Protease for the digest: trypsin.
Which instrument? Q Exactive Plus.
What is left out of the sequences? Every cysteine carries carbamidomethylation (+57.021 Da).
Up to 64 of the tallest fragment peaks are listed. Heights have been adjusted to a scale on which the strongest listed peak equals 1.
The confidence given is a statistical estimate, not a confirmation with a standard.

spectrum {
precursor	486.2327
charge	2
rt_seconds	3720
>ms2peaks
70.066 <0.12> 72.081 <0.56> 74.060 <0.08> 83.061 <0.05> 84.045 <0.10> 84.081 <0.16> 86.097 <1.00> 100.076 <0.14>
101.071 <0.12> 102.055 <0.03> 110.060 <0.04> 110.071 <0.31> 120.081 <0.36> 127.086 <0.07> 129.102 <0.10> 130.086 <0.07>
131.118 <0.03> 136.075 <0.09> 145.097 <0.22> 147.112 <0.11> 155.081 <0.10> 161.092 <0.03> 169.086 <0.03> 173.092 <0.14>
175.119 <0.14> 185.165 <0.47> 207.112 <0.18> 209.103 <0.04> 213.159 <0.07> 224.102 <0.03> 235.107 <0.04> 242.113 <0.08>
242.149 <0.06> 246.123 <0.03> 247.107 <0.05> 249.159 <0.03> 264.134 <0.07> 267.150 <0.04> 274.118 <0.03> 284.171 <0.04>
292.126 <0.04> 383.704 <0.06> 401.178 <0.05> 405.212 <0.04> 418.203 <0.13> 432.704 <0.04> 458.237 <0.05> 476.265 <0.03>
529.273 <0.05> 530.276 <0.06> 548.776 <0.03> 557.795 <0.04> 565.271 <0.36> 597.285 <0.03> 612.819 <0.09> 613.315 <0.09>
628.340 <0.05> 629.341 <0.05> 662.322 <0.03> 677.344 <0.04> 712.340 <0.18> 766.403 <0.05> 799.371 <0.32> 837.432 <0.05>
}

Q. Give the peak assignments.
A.
y1: 175.12
y3: 418.20
y4: 565.27
y5: 712.34
y6: 799.37
b2: 173.09
y3-NH3: 401.18
b2-H2O: 155.08
b3-H2O: 242.11
a2: 145.10
imm T: 74.06
imm E-H2O: 84.05
imm E: 102.06
imm F: 120.08

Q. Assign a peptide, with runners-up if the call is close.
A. ATSFFNER, probability 99%

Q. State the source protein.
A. Putative ATP-dependent RNA helicase Pl10 (D1Pas1, P16381), residues 540 to 547 (not unique: other genes encoding it, 2).